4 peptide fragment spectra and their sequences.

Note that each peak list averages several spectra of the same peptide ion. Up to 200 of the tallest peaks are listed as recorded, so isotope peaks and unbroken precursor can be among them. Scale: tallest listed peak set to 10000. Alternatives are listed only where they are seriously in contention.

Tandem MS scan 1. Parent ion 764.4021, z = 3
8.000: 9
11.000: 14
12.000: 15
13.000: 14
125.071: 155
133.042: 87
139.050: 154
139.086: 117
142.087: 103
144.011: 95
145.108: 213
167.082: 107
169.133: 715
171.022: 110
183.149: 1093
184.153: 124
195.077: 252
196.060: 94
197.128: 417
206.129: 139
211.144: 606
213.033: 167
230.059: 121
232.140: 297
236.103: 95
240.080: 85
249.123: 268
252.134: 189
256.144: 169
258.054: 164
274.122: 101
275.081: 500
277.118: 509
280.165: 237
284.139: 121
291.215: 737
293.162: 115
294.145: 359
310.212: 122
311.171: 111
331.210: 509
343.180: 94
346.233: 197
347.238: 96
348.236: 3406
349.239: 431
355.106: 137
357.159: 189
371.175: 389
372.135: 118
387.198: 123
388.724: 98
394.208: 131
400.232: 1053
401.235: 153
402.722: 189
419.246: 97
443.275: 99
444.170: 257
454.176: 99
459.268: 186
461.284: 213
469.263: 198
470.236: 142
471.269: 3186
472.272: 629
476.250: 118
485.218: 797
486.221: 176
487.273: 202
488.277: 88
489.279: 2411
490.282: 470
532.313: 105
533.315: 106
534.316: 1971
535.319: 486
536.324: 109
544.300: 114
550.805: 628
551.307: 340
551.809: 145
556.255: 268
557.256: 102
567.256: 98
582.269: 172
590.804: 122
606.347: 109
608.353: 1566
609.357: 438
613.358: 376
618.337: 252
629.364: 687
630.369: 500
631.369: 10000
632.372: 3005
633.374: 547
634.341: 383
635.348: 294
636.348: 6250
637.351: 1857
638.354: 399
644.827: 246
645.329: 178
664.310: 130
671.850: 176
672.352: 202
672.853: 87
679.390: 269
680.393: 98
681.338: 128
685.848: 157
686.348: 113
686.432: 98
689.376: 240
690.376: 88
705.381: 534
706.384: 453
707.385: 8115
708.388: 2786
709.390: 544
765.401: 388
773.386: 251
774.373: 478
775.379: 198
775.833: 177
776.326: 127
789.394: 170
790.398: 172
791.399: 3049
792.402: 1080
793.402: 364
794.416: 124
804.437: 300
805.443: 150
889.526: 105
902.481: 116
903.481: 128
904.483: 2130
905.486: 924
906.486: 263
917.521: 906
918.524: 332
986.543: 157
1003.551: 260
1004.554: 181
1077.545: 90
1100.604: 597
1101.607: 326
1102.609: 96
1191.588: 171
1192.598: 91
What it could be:
- [+144.1021]-SVSAFAPIC[+57.0215]NPVLC[+57.0215]PWGK[+144.1021]: 0.99
Calculated monoisotopic mass: 2290.1846 Da | Backbone bonds with an ion: 16 of 17
Ion assignments:
631.369  y4
707.385  b6
636.348  b5
348.236  y2
471.269  b4-H2O
791.399  y5
632.372  y4 13C
708.388  b6 13C
489.279  b4
904.483  y6
534.316  y3
637.351  b5 13C
608.353  a5
183.149  int. PI-CO
792.402  y5 13C
400.232  b3-H2O
905.486  y6 13C
917.521  b8
485.218  int. PIC[+57.0215]N
291.215  y1
169.133  int. PV-CO
472.272  b4-H2O 13C
550.805  y8^2+
211.144  int. PI
1100.604  y8
633.374  y4 13C2
709.390  b6 13C2
331.210  b2
275.081  int. C[+57.0215]N
535.319  y3 13C
774.373  y5-NH3
490.282  b4 13C
609.357  a5 13C
349.239  y2 13C
197.128  int. PV
638.354  b5 13C2
371.175  int. PIC[+57.0215]
613.358  y4-H2O
793.402  y5 13C2
551.307  y8^2+ 13C
918.524  b8 13C
1101.607  y8 13C
804.437  b7
232.140  b1
679.390  a6
906.486  y6 13C2
1003.551  y7
444.170  int. C[+57.0215]PW
618.337  b5-H2O
689.376  b6-H2O
145.108  tag ion
461.284  a4
775.379  y5-NH3 13C
1004.554  y7 13C
486.221  int. PIC[+57.0215]N 13C
582.269  int. PIC[+57.0215]NP
1191.588  b10
256.144  int. PW-CO
401.235  b3-H2O 13C
805.443  b7 13C
551.809  y8^2+ 13C2
470.236  int. PVLC[+57.0215]
681.338  int. PIC[+57.0215]NPV
794.416  y5 13C3
184.153  int. PI-CO 13C
387.198  int. AFAP
310.212  int. PVL
284.139  int. PW
372.135  int. C[+57.0215]NP
311.171  int. NPV
536.324  y3 13C2
889.526  a8
557.256  int. LC[+57.0215]PW
274.122  int. IC[+57.0215]
680.393  a6 13C
1102.609  y8 13C2
1192.598  b10 13C
1077.545  b9
690.376  b6-H2O 13C
133.042  imm. C(cam)

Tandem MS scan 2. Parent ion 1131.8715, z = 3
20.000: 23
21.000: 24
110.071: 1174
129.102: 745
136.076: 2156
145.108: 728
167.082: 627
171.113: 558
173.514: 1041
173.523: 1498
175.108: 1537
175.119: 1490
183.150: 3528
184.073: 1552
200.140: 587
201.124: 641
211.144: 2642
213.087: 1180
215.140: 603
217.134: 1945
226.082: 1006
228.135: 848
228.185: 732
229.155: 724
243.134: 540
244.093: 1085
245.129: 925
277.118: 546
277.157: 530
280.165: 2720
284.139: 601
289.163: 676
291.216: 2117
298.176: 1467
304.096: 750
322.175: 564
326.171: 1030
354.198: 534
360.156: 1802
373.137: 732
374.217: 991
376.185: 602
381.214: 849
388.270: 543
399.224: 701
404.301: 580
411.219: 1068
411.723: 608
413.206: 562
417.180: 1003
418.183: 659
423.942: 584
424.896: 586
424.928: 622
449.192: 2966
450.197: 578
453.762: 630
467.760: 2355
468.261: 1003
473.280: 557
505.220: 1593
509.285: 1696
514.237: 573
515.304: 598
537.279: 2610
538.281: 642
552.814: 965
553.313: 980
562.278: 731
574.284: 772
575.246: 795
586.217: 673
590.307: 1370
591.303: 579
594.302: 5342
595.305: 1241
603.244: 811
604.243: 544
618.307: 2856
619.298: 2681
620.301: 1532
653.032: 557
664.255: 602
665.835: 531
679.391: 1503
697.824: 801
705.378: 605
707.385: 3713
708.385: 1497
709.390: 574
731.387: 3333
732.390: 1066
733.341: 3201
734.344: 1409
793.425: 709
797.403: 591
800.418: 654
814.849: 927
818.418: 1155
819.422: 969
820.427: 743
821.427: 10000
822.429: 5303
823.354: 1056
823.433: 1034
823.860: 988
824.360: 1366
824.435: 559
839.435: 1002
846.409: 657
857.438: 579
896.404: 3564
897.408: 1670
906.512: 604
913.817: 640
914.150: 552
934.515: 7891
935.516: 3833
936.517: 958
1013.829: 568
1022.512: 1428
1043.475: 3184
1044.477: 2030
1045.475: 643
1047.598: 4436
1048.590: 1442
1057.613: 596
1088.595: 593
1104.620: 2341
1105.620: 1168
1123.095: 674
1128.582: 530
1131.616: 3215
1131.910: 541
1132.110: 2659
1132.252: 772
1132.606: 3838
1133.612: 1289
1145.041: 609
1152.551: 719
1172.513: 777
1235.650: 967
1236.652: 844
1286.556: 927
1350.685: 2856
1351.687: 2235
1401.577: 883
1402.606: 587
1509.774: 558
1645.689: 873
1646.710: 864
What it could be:
- [+144.1021]-TAGYGINILGMDPLSTPFDNEFYNGLC[+57.0215]NR: 0.99
Calculated monoisotopic mass: 3392.5927 Da | Backbone bonds with an ion: 22 of 28
Ion assignments:
821.427  b7
934.515  b8
594.302  b5
822.429  b7 13C
1047.598  b9
935.516  b8 13C
707.385  b6
896.404  y7
183.150  int. PL-CO
733.341  y6
1043.475  y8
449.192  y3
1350.685  b12
280.165  int. PLS-H2O
619.298  y5
211.144  int. PL
537.279  b4
1104.620  b10
1351.687  b12 13C
136.076  imm. Y
1044.477  y8 13C
217.134  int. PF-CO
360.156  int. PFD
509.285  a4
897.408  y7 13C
620.301  y5 13C
679.391  a6
708.385  b6 13C
175.119  y1
298.176  int. PLS
1048.590  b9 13C
734.344  y6 13C
824.360  y13^2+ 13C2
595.305  b5 13C
213.087  int. DP
1105.620  b10 13C
244.093  int. NE
823.354  y13^2+
823.433  b7 13C2
326.171  int. DPL
226.082  int. NE-H2O
417.180  int. LGMD
374.217  b3
823.860  y13^2+ 13C
1235.650  b11
936.517  b8 13C2
814.849  y13-NH3^2+
1286.556  y10
245.129  int. PF
1401.577  y11
1645.689  y13
1646.710  y13 13C
228.135  int. IN
1236.652  b11 13C
603.244  int. PFDNE
1172.513  y9
304.096  int. GMD
562.278  y4
145.108  tag ion
793.425  a7
399.224  int. PLST
289.163  y2
1045.475  y8 13C2
538.281  b4 13C
201.124  int. LS
906.512  a8
200.140  int. IN-CO
450.197  y3 13C
709.390  b6 13C2
413.206  int. DPLS
824.435  b7 13C3
171.113  int. GI
277.118  int. EF
604.243  int. PFDNE 13C

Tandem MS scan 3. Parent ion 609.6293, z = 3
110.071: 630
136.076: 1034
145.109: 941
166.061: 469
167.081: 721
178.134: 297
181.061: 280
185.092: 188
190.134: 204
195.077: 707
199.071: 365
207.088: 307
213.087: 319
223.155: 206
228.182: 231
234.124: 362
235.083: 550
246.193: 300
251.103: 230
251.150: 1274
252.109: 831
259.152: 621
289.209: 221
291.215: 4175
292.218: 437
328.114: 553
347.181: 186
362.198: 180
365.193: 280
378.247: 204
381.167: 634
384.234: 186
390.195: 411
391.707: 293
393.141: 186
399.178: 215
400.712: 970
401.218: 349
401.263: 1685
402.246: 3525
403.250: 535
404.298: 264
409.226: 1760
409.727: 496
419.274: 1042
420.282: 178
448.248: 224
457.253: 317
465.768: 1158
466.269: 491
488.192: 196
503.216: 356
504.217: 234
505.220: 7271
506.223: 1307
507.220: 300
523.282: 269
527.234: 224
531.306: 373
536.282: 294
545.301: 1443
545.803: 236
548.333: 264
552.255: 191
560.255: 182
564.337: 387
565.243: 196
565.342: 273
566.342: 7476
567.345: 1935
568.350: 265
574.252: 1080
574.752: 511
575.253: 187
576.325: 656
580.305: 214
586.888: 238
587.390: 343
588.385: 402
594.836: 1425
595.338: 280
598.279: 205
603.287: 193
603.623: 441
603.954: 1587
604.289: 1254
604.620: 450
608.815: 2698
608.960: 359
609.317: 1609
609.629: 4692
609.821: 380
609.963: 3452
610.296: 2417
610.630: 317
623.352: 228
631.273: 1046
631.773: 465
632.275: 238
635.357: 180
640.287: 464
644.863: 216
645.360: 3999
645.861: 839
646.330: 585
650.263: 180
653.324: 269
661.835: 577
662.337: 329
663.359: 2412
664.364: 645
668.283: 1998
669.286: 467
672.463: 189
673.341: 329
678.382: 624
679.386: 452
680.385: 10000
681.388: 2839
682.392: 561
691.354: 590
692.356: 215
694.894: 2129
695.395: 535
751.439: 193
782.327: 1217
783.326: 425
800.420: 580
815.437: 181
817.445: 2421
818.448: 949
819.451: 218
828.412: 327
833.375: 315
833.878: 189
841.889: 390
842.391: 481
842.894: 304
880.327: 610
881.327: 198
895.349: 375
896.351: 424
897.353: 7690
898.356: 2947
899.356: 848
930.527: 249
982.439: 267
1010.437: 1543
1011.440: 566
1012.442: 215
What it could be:
- [+144.1021]-NMDYNDIHNFQK[+144.1021]: 0.99
Calculated monoisotopic mass: 1825.8661 Da | Backbone bonds with an ion: 11 of 11
Ion assignments:
680.385  y4
897.353  b6
566.342  y3
505.220  b3
609.629  p^3+
291.215  y1
402.246  y2-NH3
609.963  p^3+ 13C
898.356  b6 13C
681.388  y4 13C
817.445  y5
610.296  p^3+ 13C2
663.359  y4-NH3
668.283  b4
567.345  y3 13C
409.226  y5^2+
401.263  y2-H2O
603.954  p-NH3^3+
1010.437  b7
506.223  int. YNDI
251.150  int. IH
604.289  p-NH3^3+ 13C
782.327  b5
465.768  y6^2+
574.252  b8^2+
631.273  b9^2+
419.274  y2
136.076  imm. Y
400.712  y5-NH3^2+
818.448  y5 13C
145.109  tag ion
899.356  b6 13C2
252.109  int. HN
664.364  y4-NH3 13C
110.071  imm. H
259.152  b1
880.327  b6-NH3
800.420  y5-NH3
661.835  y9^2+
1011.440  b7 13C
682.392  y4 13C2
403.250  y2-NH3 13C
574.752  b8^2+ 13C
409.727  y5^2+ 13C
466.269  y6^2+ 13C
669.286  b4 13C
631.773  b9^2+ 13C
640.287  a4
604.620  p-NH3^3+ 13C2
603.623  p-H2O^3+
292.218  y1 13C
783.326  b5 13C
390.195  b2
401.218  y5-NH3^2+ 13C
662.337  y9^2+ 13C
457.253  y6-NH3^2+
610.630  p^3+ 13C3
507.220  int. YNDI 13C
365.193  int. IHN
653.324  y9-NH3^2+
523.282  y7^2+
982.439  a7
568.350  y3 13C2
548.333  y3-H2O
930.527  y6
632.275  b9^2+ 13C2
527.234  int. HNFQ
819.451  y5 13C2
399.178  int. HNF
1012.442  b7 13C2
580.305  y8^2+
223.155  int. IH-CO
881.327  b6-NH3 13C
565.243  b8-H2O^2+
488.192  b3-NH3
575.253  b8^2+ 13C2
393.141  int. DYN
362.198  a2
420.282  y2 13C

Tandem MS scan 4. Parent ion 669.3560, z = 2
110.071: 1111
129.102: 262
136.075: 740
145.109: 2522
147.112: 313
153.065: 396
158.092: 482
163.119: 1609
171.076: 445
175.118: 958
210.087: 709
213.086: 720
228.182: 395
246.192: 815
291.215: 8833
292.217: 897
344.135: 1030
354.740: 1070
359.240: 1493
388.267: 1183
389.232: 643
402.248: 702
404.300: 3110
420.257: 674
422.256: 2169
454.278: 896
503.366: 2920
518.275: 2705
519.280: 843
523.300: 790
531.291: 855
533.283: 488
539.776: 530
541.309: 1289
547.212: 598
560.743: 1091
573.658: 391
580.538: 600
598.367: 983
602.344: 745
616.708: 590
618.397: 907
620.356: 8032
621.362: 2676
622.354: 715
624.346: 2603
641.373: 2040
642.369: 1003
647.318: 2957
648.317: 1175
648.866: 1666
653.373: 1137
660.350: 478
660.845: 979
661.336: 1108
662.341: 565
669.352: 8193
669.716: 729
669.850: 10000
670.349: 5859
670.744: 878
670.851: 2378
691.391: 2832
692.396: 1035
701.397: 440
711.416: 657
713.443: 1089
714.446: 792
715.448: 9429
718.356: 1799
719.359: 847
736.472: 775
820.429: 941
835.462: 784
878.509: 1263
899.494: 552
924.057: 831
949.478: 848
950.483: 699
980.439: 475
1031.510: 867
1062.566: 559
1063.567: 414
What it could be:
- [+144.1021]-MIEEAPTMK[+144.1021]: 0.99
Calculated monoisotopic mass: 1336.6974 Da | Backbone bonds with an ion: 8 of 8
Ion assignments:
669.850  p^2+ 13C
291.215  y1
669.352  p^2+
620.356  y4
670.349  p^2+ 13C2
647.318  b4
691.391  y5
518.275  b3
621.362  y4 13C
145.109  tag ion
670.851  p^2+ 13C3
422.256  y2
718.356  b5
648.317  b4 13C
661.336  p-NH3^2+ 13C
692.396  y5 13C
660.845  p-NH3^2+
820.429  y6
292.217  y1 13C
949.478  y7
719.359  b5 13C
519.280  b3 13C
523.300  y3
602.344  y4-H2O
950.483  y7 13C
389.232  b2
1062.566  y8
660.350  p-H2O^2+
1063.567  y8 13C

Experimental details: Sample species: Plasmodium falciparum. Spectra were acquired by HCD fragmentation.